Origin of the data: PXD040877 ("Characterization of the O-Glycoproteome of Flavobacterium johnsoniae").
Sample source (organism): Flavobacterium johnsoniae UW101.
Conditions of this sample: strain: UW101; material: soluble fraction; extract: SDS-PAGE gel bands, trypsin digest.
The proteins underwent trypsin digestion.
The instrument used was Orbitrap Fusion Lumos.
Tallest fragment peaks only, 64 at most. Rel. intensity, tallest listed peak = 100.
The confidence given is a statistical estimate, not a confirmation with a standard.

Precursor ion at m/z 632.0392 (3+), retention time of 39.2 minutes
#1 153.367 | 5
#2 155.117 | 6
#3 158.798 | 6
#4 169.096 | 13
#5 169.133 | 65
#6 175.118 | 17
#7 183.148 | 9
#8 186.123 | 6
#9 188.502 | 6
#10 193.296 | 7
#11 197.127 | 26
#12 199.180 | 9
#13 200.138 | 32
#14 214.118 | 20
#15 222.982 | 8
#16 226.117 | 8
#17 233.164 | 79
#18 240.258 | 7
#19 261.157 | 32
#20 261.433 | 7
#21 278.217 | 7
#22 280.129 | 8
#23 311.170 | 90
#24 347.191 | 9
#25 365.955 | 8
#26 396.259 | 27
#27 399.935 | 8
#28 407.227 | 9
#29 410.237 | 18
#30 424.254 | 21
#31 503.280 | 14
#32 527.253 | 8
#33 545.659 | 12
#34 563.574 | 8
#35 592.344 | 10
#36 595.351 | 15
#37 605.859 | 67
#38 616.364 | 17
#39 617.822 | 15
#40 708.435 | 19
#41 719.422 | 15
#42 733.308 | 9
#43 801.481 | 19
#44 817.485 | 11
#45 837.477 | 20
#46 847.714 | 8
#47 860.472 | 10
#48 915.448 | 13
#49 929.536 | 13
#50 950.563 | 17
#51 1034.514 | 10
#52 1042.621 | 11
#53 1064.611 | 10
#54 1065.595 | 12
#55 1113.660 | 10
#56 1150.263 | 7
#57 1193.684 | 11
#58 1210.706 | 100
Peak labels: 233.164 -> a2+ | 261.157 -> b2+ | 311.170 -> internal-PVN | 410.237 -> internal-PALQ | 424.254 -> internal-PVNL | 503.280 -> y4+ | 592.344 -> internal-PVNLPA | 595.351 -> internal-PALQK(+57.02) | 605.859 -> y10++ | 616.364 -> y5+ | 708.435 -> internal-PALQK(+57.02)I | 719.422 -> y12++ | 801.481 -> y6+ | 817.485 -> b14++ | 929.536 -> y7+ | 1042.621 -> y8+ | 1113.660 -> y9+ | 1193.684 -> y10-NH3+ | 1210.706 -> y10+
Best match: IFPVNLPALQK(+57.02)IEINK (fairly high, 90%)
Monoisotopic mass: 1893.1088 Da | Error: -6.9 ppm | Explained intensity: 54% | Bonds covered: 10 of 15 | Source protein: Large ribosomal subunit protein bL19 (rplS, A5FHV5) | Residues: 74-89 | Taxon: Flavobacterium johnsoniae | Observed mass: 1893.096 Da